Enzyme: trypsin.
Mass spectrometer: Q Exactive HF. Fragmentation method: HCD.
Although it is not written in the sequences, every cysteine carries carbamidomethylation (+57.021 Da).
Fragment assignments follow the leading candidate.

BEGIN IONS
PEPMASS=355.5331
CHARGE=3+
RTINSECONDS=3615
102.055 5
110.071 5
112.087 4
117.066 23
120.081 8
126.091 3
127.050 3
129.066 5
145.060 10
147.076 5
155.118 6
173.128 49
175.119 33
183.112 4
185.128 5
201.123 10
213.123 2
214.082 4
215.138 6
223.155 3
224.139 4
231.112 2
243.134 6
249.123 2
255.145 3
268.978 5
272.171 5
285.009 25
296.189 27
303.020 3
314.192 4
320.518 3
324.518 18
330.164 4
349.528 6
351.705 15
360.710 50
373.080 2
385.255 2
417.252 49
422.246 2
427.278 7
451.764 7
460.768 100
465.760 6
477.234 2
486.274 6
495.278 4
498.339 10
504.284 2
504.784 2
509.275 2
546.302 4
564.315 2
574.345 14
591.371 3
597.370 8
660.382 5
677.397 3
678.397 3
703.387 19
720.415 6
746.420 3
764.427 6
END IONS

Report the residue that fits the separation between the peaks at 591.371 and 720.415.
Difference 129.044, in line with glutamate (E) (residue mass 129.043).

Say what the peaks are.
y1 +R 175.119
y4 +FLR 591.371
y4++ 296.189
y5 +E 720.415
y5++ 360.710
y6++ +L 417.252
y7++ +S 460.768
y8++ +S 504.284
b2 +GS 145.060
y2-NH3 314.192
y3-NH3 427.278
y4-NH3 574.345
y5-NH3 703.387
y5-H2O++ 351.705
y7-H2O++ 451.764
y8-H2O++ 495.278
b2-H2O 127.050
b3-H2O 214.082
a2 117.066
prec-H2O+++ 349.528
internal-SL-CO 173.128
internal-SL-H2O 183.112
internal-SL 201.123
internal-LE-CO 215.138
internal-LE 243.134
internal-SLE 330.164
internal-SLEF 477.234
internal-EFLR 546.302
imm E 102.055
imm R-NH3 112.087
imm F 120.081
y8++ M+1 504.784

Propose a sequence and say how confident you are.
GSSLEFLRR
Posterior probability: 0.99

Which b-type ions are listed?
b2.

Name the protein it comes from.
Protein LPA3 (LPA3, Q8H0W0, Arabidopsis thaliana), residues 328 to 336; it is shared, with other genes numbering 1.